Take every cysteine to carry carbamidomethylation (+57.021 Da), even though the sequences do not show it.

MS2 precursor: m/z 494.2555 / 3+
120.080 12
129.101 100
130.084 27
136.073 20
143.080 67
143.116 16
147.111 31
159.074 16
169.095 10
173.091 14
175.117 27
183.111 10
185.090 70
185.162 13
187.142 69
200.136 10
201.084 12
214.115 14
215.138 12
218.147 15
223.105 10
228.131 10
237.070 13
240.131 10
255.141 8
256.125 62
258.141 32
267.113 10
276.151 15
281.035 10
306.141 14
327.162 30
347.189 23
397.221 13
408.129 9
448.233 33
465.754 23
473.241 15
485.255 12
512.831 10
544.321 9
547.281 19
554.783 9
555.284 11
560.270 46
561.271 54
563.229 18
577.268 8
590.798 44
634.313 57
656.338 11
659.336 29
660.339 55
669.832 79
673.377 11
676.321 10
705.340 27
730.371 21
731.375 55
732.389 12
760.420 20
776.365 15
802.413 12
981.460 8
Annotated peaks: immonium Y at 136.07; b2+ at 143.08; y1+ at 175.12; b3+ at 214.12; SGI-H2O internal at 240.13; SGI internal at 258.14; y9++ at 465.75; y5+ at 544.32; y10++ at 547.28; y11++ at 590.80; y12++ at 634.31; y6-NH3+ at 656.34; y13++ at 669.83; y14++ at 705.34
Match: AAASSYSGIEGGVRR, 99%
Mods: none; Chemical formula: C61H101N21O22; Theoretical neutral mass: 1479.7430 Da; Error: +1.1 ppm; Explained intensity: 28%; Bond coverage: 8 of 14; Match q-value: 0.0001; Precursor neutral mass: 1479.745 Da

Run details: The sample originates from Arabidopsis thaliana. Digestion protease: trypsin. Acquisition: HCD on Orbitrap Exploris 480.